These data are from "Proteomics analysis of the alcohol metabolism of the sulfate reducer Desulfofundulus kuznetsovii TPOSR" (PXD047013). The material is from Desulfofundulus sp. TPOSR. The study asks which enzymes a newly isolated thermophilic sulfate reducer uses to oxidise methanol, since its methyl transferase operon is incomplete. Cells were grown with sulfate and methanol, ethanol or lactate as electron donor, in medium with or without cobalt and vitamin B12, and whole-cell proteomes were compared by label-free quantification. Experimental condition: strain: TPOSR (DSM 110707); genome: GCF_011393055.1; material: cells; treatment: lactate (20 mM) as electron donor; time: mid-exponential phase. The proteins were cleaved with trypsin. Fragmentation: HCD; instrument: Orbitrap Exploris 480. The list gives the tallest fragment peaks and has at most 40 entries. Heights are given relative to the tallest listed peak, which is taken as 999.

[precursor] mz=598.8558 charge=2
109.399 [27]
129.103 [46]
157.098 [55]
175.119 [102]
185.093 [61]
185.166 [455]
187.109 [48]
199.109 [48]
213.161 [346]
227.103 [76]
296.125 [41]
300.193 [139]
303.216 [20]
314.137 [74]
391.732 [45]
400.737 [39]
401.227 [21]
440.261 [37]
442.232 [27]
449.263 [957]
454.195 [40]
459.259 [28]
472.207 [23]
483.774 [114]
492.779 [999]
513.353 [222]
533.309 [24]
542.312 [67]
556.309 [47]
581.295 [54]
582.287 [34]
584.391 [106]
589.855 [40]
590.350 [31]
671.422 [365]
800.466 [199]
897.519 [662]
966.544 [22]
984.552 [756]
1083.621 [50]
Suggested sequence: IVSPESAPIKR
Certainty: 99%
Modifications: none; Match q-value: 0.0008; Cleavage: one end was not made by the enzyme; Order taken from the database: P8-I9
Peak assignments: 175.119 = y1, 303.216 = y2, 513.353 = y4, 584.391 = y5, 671.422 = y6, 800.466 = y7, 400.737 = y7++, 897.519 = y8, 449.263 = y8++, 984.552 = y9, 492.779 = y9++, 1083.621 = y10, 542.312 = y10++, 213.161 = b2, 300.193 = b3, 391.732 = y7-H2O++, 440.261 = y8-H2O++, 966.544 = y9-H2O, 483.774 = y9-H2O++, 533.309 = y10-H2O++, 185.166 = a2, 589.855 = p-H2O++, 157.098 = int. SP-CO, 185.093 = int. SP, 187.109 = int. VS, 199.109 = int. PE-CO, 227.103 = int. PE, 296.125 = int. SPE-H2O, 314.137 = int. SPE